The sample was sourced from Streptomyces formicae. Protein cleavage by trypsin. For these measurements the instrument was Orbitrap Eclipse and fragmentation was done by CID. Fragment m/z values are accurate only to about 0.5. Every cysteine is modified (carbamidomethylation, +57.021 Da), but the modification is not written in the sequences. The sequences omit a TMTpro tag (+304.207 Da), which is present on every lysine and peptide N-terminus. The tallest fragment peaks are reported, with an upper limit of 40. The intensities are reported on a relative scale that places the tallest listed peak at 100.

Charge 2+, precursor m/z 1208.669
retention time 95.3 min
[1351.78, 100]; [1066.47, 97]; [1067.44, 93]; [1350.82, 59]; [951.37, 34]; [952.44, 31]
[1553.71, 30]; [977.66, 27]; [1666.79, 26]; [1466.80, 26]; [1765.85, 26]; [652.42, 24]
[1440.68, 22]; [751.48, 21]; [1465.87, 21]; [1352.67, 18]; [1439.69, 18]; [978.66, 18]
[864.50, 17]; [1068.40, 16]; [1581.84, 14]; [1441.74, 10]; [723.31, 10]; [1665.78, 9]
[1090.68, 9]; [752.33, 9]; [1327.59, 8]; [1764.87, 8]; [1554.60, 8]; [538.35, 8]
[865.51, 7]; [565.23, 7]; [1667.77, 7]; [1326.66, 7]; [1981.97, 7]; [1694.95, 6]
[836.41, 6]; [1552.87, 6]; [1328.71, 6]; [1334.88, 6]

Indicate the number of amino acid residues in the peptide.
Residue count: 16.

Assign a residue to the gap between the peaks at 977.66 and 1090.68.
The spacing of 113.02 matches leucine or isoleucine (L/I), whose residue mass is 113.08.

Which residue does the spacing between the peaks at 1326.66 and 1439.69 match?
The residue mass of leucine or isoleucine (L/I) is 113.08, which matches the gap of 113.03.

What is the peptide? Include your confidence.
* MEASLDDPYILIVNSK (0.99)

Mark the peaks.
y2	538.35
y3	652.42
y4	751.48
y5	864.50
y6	977.66
y7	1090.68
y9	1350.82
y10	1465.87
b2	565.23
b4	723.31
b5	836.41
b6	951.37
b7	1066.47
b9	1326.66
b10	1439.69
b11	1552.87
b12	1665.78
b13	1764.87
y4+i	752.33
y5+i	865.51
y6+i	978.66

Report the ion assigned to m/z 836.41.
The peak at m/z 836.41 is assigned to b5, which represents the first 5 residues (MEASL), charge 1+.

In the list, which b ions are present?
b2, b4, b5, b6, b7, b9, b10, b11, b12 and b13.

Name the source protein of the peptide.
Chaperonin GroEL (groEL, A0A291QB28), residues 209 to 224.